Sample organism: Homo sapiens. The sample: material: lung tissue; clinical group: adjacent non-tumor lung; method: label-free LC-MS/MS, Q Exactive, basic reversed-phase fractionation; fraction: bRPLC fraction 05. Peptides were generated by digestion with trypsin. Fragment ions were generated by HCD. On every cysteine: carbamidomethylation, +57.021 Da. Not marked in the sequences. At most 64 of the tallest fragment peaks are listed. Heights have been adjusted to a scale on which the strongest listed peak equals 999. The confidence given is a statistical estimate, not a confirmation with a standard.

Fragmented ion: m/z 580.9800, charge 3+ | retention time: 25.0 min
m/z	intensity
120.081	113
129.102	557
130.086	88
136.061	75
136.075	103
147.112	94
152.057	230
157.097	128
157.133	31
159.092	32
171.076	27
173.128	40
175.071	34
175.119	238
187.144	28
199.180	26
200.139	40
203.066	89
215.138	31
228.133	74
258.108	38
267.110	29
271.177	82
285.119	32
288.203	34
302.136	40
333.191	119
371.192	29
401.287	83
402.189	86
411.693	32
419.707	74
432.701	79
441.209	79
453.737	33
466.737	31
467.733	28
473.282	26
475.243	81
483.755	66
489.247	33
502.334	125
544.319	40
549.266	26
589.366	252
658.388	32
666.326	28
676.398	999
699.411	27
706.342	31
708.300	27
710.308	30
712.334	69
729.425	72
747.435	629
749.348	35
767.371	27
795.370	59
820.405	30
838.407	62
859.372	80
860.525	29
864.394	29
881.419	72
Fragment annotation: a1+ at 129.102, b1+ at 157.097, internal SS at 175.071, y1+ at 175.119, internal TL-CO at 187.144, internal NL-CO at 200.139, internal TL at 215.138, internal NL at 228.133, internal HE at 267.110, y2-NH3+ at 271.177, y2+ at 288.203, y3+ at 401.287, b7++ at 441.209, y4+ at 502.334, y5+ at 589.366, y6-H2O+ at 658.388, b5+ at 666.326, y6+ at 676.398, y7-H2O+ at 729.425, y7+ at 747.435, b6+ at 767.371, y8+ at 860.525, b7+ at 881.419
Best candidate: [Carbamyl]-LKHEDTNLASSTLLR (fair) or [Carbamyl]-LKHEDTNLASSTIIR (speculative)
I/L variants: identical fragment masses.
Precursor neutral mass: 1739.918 Da